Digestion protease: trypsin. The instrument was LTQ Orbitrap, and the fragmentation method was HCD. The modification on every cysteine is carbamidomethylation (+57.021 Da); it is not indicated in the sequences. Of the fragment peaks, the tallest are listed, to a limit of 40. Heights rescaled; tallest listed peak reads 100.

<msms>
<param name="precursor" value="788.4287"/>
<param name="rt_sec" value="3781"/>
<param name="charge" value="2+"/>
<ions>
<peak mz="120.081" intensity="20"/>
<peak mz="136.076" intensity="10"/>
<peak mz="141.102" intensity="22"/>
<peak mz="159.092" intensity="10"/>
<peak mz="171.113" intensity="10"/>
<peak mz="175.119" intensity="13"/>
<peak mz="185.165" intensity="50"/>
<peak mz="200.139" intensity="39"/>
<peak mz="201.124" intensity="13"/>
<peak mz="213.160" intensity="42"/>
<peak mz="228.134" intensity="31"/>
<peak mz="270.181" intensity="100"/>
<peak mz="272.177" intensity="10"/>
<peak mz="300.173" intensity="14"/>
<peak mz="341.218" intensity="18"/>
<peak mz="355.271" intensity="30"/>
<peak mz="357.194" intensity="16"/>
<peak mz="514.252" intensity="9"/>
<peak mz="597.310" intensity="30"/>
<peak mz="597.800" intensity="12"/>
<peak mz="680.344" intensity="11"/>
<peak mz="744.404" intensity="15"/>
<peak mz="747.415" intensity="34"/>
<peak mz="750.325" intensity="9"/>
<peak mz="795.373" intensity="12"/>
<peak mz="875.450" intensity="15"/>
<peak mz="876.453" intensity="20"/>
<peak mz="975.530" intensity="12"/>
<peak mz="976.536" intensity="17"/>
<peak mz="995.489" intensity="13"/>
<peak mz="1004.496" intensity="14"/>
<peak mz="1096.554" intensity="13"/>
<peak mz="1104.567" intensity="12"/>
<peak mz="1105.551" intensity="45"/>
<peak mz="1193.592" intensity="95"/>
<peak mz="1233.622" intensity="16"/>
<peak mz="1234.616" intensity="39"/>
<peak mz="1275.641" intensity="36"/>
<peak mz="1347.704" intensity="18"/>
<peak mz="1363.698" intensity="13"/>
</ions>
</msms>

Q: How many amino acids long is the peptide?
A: Its length is 15 residues.

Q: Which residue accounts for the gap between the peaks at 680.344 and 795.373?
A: The residue matching the gap of 115.029 is aspartate (D), residue mass 115.027.

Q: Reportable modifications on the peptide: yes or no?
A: No reportable modification.

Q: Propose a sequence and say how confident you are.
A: LVGLPTSLDMMLTGK (prob. 0.99)

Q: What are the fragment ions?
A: b(3) 270.181 | y(11) 1193.592 | a(2) 185.165 | b(2) 213.160 | y(9) 995.489 | y(13) 1363.698 | y(7) 795.373 | y(6) 680.344 | int. PTSLD 514.252